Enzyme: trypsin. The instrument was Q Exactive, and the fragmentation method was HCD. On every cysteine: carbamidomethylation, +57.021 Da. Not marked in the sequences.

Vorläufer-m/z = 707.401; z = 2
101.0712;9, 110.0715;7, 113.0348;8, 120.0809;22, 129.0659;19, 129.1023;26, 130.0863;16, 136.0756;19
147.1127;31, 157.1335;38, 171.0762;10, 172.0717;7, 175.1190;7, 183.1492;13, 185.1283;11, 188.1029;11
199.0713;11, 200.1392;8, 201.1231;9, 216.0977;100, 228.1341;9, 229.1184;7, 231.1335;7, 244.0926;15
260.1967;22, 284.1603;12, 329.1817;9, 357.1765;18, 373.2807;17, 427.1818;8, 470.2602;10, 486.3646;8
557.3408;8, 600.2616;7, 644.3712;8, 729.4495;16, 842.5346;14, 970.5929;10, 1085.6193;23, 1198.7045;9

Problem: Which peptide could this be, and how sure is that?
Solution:
- TNLDQLNEILLK [99%]

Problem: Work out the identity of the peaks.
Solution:
101.07,Imm-Q
129.10,y1-H2O
130.09,y1-NH3
147.11,y1
188.10,a2
199.07,b2-NH3
200.14,int(NL-CO)
201.12,int(LD-CO)
216.10,b2
228.13,int(NL)
229.12,int(LD)
244.09,int(DQ)
260.20,y2
329.18,b3
357.18,int(LDQ)
373.28,y3
427.18,b4-NH3
470.26,int(LDQL)
486.36,y4
729.45,y6
842.53,y7
970.59,y8
1085.62,y9
1198.70,y10

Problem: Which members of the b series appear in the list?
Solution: b2 and b3.

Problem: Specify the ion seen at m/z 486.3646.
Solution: m/z 486.3646: y4, the last 4 residues (ILLK), charge 1+.

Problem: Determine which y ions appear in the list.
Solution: y1, y2, y3, y4, y6, y7, y8, y9 and y10.

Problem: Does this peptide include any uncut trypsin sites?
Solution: None were missed.